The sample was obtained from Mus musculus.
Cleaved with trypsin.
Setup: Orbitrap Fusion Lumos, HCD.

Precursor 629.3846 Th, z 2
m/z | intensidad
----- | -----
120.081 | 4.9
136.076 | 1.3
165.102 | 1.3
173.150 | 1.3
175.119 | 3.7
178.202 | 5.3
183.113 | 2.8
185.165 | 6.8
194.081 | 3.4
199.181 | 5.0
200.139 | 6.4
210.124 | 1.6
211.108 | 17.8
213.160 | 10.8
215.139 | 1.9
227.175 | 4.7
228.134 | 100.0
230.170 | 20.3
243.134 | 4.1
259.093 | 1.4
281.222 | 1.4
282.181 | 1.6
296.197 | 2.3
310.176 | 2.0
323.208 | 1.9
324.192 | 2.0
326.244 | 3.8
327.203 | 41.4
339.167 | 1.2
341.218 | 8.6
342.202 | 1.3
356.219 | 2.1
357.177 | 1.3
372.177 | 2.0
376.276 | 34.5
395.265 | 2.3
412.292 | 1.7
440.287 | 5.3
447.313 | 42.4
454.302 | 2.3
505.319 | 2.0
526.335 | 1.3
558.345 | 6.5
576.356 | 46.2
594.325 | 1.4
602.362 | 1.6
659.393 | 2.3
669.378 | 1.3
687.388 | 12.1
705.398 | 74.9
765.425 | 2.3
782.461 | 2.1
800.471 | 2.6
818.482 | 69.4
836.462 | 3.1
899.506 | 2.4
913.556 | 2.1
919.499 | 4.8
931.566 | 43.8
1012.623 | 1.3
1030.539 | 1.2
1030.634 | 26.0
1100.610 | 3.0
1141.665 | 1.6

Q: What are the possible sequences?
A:
* VQVLLEEAK(+229.16) | 99%

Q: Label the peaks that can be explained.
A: 376.276 (y1 +K(+229.16)), 447.313 (y2 +A), 576.356 (y3 +E), 705.398 (y4 +E), 818.482 (y5 +L), 931.566 (y6 +L), 1030.634 (y7 +V), 228.134 (b2 +VQ), 327.203 (b3 +V), 440.287 (b4 +L), 558.345 (y3-H2O), 687.388 (y4-H2O), 800.471 (y5-H2O), 913.556 (y6-H2O), 1012.623 (y7-H2O), 1141.665 (y8-NH3), 210.124 (b2-H2O), 211.108 (b2-NH3), 310.176 (b3-NH3), 200.139 (a2), 412.292 (a4), 185.165 (internal VL-CO), 199.181 (internal LL-CO), 213.160 (internal VL), 215.139 (internal LE-CO), 227.175 (internal LL), 243.134 (internal LE), 259.093 (internal EE), 326.244 (internal VLL), 341.218 (internal QVL), 356.219 (internal LLE), 372.177 (internal LEE), 454.302 (internal QVLL), 230.170 (tag ion)

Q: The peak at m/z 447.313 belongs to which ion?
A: That peak, m/z 447.313, is y2: the last 2 residues (AK), charge 1+.

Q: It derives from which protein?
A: Cysteine--tRNA ligase, cytoplasmic (Cars1, Q9ER72), residues 266 to 274.

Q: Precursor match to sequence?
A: The calculated value is m/z 629.3844, and the resulting error is +0.3 ppm.